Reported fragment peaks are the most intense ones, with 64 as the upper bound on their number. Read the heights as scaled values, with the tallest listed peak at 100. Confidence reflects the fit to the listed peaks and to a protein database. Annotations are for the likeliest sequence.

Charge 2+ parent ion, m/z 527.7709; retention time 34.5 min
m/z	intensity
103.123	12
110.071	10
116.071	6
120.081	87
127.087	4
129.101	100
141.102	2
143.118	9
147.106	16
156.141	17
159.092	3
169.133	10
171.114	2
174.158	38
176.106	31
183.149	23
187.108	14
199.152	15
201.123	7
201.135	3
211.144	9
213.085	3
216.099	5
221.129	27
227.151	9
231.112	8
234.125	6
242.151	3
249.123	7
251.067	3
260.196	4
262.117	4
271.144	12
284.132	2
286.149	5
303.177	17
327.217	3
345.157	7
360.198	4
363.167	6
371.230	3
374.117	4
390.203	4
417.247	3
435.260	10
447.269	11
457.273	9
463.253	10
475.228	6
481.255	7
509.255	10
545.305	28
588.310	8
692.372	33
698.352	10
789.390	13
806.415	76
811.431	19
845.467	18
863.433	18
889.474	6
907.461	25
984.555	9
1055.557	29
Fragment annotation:
- y2, 303.177
- y4, 545.305
- y5, 692.372
- y6, 806.415
- y7, 907.461
- b2, 249.123
- b3, 363.167
- y2-17, 286.149
- y6-17, 789.390
- b2-18, 231.112
- b3-18, 345.157
- a2, 221.129
- internal FLE, 390.203
- immonium F, 120.081
ID: FTNFLEQR
Match confidence: high, 99%
Next best: none close
PTMs: none; Formula: C48H71N13O14; Error: +2.8 ppm; Cleavages seen: 5 of 7; Observed mass: 1053.527 Da; Order not shown by the fragments: L5-E6, Q7-R8

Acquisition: Digestion was done with trypsin.